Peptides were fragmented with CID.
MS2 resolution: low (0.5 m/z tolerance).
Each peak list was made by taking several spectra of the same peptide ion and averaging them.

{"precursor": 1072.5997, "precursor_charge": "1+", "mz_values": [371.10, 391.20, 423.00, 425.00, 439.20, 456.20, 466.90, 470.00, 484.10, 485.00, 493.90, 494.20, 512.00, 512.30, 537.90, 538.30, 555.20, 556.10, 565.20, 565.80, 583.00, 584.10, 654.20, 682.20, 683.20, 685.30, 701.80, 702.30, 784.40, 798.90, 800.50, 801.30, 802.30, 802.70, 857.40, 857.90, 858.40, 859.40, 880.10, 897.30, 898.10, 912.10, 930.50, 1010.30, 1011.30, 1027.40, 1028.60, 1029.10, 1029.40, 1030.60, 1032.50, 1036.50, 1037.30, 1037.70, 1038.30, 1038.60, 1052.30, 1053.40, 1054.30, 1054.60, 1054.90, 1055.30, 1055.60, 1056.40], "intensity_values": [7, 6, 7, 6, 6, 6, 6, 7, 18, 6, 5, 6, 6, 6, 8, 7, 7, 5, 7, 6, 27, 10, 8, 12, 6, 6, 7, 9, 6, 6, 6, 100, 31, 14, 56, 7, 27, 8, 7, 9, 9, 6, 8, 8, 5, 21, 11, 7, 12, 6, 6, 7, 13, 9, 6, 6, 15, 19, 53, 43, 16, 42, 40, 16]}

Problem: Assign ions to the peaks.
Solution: 702.30 y(6); 801.30 y(7); 930.50 y(8); 484.10 b(5); 682.20 b(7); 565.20 b(6)-18; 1054.30 p-18; 485.00 b(5) isotope; 683.20 b(7) isotope; 802.30 y(7) isotope

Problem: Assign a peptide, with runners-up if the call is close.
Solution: AAEVLVVDTR, 99%